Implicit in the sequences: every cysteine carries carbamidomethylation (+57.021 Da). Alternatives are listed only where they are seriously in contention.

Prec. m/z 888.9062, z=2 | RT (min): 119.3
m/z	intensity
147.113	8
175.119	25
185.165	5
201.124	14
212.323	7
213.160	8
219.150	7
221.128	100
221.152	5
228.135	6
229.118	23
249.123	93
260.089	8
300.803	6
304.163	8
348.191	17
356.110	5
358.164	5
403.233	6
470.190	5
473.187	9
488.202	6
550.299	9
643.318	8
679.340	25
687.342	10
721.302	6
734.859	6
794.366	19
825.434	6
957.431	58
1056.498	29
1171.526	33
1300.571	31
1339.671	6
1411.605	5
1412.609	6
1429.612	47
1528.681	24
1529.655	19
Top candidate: TFVQ(+0.98)EDVYDEFVER
Estimated confidence: very high, 99%
Other possibilities: nothing close
Molecular formula: C80H113N17O29; Error: +5.0 ppm; Cleavages seen: 12 of 13; Taxon: Rattus norvegicus; Observed mass: 1775.798 Da; Residues the ladder does not order: T1-F2
Labelled peaks: y1 at 175.119, int. VQ(+0.98)-CO at 201.124, a2 at 221.128, int. VQ(+0.98) at 229.118, b2 at 249.123, y2 at 304.163, b3 at 348.191, int. VQ(+0.98)E at 358.164, y3 at 403.233, int. VQ(+0.98)ED at 473.187, y4 at 550.299, y5 at 679.340, b6 at 721.302, y6 at 794.366, y7 at 957.431, y8 at 1056.498, y9 at 1171.526, y10 at 1300.571, y11-H2O at 1411.605, y11-H2O M+1 at 1412.609, y11 at 1429.612, y12 at 1528.681

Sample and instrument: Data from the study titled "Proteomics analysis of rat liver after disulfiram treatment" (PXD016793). The sample originates from Rattus norvegicus. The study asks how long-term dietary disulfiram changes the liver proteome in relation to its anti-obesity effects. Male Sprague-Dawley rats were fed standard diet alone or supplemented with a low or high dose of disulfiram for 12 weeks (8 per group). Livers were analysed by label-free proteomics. The sample: strain: Sprague-Dawley; material: liver; treatment: disulfiram; dose: 100 mg/kg body weight; medium: standard diet; time: 12 weeks. Proteolytic enzyme: trypsin. Acquired on Q Exactive with HCD.